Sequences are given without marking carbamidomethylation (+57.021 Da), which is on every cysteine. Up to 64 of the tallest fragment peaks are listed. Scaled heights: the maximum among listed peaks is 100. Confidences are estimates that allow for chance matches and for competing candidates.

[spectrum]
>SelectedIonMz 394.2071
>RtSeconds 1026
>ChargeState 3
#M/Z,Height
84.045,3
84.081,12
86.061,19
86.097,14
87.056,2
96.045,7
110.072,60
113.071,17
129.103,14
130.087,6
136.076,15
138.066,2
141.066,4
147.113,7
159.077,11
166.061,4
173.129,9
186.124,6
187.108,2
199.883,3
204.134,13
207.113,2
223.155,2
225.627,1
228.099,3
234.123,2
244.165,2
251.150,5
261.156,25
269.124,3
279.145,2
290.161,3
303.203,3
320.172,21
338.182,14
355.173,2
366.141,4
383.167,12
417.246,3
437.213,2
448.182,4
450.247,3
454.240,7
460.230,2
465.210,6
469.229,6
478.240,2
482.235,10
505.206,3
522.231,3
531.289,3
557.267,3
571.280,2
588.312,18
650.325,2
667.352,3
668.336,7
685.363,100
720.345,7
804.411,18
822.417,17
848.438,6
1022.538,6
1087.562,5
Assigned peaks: 147.11 = y1 | 204.13 = y2 | 303.20 = y3 | 417.25 = y4 | 531.29 = y5 | 588.31 = y6 | 685.36 = y7 | 822.42 = y8 | 1022.54 = y10 | 159.08 = b2 | 650.33 = b7 | 129.10 = y1-H2O | 130.09 = y1-NH3 | 186.12 = y2-H2O | 187.11 = y2-NH3 | 571.28 = y6-NH3 | 668.34 = y7-NH3 | 141.07 = b2-H2O | 228.10 = b3-H2O | 478.24 = b5-H2O | 223.16 = IH-CO internal | 251.15 = IH internal | 269.12 = PGN internal | 320.17 = SIH-H2O internal | 338.18 = SIH internal | 383.17 = PGNN internal | 482.24 = PGNNV internal | 84.08 = Imm-K-NH3 | 86.10 = Imm-L/I | 87.06 = Imm-N | 110.07 = Imm-H
Proposed peptide: GTSIHPGNNVGK
Reliability: 99%
Calculated mass: 1179.5996 Da
Intensity explained: 66%
Bond coverage: 9 of 11
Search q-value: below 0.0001
Protein: Large ribosomal subunit protein bL27 (rpmA, A0A0B7GYD3)
Position in protein: 42-53
Measured neutral mass: 1179.599 Da

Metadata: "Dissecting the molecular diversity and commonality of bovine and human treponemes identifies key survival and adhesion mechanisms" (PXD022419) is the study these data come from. Conditions of this sample: organism: Treponema phagedenis; material: cell pellet. Protease for the digest: trypsin. Acquired on Q Exactive.